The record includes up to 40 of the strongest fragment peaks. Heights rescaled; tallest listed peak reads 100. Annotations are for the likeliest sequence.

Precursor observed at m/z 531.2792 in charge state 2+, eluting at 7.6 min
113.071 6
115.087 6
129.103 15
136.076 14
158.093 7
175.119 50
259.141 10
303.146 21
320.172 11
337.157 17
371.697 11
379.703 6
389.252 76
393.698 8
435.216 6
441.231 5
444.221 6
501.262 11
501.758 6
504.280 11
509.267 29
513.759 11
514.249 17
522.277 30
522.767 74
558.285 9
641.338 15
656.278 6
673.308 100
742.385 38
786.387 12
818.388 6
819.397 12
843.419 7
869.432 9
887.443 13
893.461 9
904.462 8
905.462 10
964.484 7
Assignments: {"175.119": "y(1)", "389.252": "y(3)", "504.280": "y(4)", "641.338": "y(5)", "742.385": "y(6)", "371.697": "y(6)^2+", "320.172": "b(2)", "558.285": "b(4)", "673.308": "b(5)", "337.157": "b(5)^2+", "786.387": "b(6)", "393.698": "b(6)^2+", "887.443": "b(7)", "444.221": "b(7)^2+", "158.093": "y(1)-NH3", "259.141": "y(2)-NH3", "441.231": "y(7)-NH3^2+", "303.146": "b(2)-NH3", "656.278": "b(5)-NH3", "869.432": "b(7)-H2O", "435.216": "b(7)-H2O^2+", "522.277": "precursor-H2O^2+", "522.767": "precursor-NH3^2+", "136.076": "Y immonium"}
Assignment: YRTHDITR
Match probability: 99%
Other possibilities: none in contention
Mods: none
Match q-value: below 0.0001
Neutral mass: 1060.544 Da
Order not fixed by the main ion series: Y1-R2

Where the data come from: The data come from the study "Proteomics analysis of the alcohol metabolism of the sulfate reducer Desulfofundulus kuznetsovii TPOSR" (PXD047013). Species: Desulfofundulus sp. TPOSR. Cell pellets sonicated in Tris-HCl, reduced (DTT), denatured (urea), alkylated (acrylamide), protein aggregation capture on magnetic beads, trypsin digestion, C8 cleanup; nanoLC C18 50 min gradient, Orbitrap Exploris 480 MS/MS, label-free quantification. Recorded for this sample: strain: TPOSR (DSM 110707); genome: GCF_011393055.1; material: cells; treatment: lactate (20 mM) as electron donor; time: mid-exponential phase. Digestion protease: trypsin. MS instrument: Orbitrap Exploris 480 | fragmentation: HCD.